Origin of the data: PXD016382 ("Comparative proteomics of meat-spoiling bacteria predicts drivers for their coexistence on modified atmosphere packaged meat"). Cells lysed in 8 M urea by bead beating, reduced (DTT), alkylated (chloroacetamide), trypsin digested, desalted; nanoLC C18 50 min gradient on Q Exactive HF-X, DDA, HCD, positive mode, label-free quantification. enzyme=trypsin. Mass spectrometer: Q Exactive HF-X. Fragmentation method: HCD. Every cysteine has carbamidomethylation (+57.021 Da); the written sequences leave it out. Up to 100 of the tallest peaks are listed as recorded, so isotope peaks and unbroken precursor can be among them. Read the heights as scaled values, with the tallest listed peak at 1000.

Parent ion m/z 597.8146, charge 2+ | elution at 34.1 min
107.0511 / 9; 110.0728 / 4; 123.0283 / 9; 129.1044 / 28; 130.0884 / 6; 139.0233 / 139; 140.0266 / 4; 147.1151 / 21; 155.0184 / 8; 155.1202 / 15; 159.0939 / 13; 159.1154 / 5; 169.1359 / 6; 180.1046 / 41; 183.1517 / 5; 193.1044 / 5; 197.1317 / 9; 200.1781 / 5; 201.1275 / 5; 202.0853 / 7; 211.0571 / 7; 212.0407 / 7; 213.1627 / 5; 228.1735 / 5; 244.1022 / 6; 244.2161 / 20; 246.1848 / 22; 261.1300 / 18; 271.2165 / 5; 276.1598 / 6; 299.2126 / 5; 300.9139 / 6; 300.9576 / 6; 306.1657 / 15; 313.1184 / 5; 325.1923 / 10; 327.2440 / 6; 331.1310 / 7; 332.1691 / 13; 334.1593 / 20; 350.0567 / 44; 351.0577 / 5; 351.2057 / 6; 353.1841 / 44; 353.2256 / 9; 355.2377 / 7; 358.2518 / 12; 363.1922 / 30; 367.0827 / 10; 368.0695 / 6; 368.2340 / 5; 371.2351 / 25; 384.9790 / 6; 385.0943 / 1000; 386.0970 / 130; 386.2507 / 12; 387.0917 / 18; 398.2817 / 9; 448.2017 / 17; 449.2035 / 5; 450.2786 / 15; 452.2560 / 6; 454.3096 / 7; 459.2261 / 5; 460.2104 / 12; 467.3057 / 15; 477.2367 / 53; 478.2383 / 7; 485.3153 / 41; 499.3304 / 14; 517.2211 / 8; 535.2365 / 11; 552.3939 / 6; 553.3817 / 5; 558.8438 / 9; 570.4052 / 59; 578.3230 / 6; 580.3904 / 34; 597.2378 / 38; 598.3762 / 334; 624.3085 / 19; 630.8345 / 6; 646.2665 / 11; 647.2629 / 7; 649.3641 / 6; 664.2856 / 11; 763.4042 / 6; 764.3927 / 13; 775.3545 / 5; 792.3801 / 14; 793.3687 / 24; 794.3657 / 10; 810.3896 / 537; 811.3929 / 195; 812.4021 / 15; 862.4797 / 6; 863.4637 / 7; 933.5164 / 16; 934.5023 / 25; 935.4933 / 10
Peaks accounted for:
129.1044: y1-H2O+
130.0884: y1-NH3+
147.1151: y1+
197.1317: b2-CH4SO+
261.1300: b2+
332.1691: b3+
578.3230: y6+
649.3641: y7+
764.3927: y8+
863.4637: y9+
934.5023: y10+
Likeliest peptide: IM(+15.99)AVN(+0.98)AGSSSLK - possible
Neutral mass: 1193.615 Da